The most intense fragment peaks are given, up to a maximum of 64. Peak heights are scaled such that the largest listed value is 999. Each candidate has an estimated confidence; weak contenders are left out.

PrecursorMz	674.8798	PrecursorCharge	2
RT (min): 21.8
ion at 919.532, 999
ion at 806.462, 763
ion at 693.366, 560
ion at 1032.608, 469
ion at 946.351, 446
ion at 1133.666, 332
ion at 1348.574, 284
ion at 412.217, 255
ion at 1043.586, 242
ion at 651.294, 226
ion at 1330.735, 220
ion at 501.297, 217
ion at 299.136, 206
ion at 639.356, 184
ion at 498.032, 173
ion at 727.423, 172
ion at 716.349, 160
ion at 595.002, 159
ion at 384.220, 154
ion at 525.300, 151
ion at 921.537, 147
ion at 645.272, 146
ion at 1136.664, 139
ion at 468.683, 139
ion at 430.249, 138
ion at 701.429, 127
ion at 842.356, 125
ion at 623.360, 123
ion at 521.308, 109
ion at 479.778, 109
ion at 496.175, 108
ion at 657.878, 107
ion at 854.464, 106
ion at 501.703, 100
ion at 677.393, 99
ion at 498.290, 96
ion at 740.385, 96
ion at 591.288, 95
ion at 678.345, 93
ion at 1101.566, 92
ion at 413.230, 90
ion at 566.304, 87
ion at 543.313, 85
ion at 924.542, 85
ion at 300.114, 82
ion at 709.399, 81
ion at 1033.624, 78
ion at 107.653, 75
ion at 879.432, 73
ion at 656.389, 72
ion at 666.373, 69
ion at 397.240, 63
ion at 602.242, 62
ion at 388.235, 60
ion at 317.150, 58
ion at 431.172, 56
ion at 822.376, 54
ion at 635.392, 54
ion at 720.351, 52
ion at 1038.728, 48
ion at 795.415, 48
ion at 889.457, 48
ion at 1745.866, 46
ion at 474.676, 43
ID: SQTILIQNIYR [99%]
Elemental formula: C60H101N17O18 | Monoisotopic mass: 1347.7510 Da | Error: -4.4 ppm | Intensity explained: 40% | Bond coverage: 5 of 10 | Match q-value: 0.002 | Precursor neutral mass: 1347.745 Da | Peptide ends: one end was not made by the enzyme
Peak labels: b3-H2O = 299.136, b3-NH3 = 300.114, b3 = 317.150, b4-H2O = 412.217, b5-H2O = 525.300, b5 = 543.313, b6 = 656.389, p-NH3++ = 666.373, y5 = 693.366, y6 = 806.462, y7 = 919.532, y8 = 1032.608, y9 = 1133.666

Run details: Species listed for the study: Caenorhabditis elegans and Homo sapiens. The sample was digested using trypsin. MS/MS acquired on timsTOF Pro.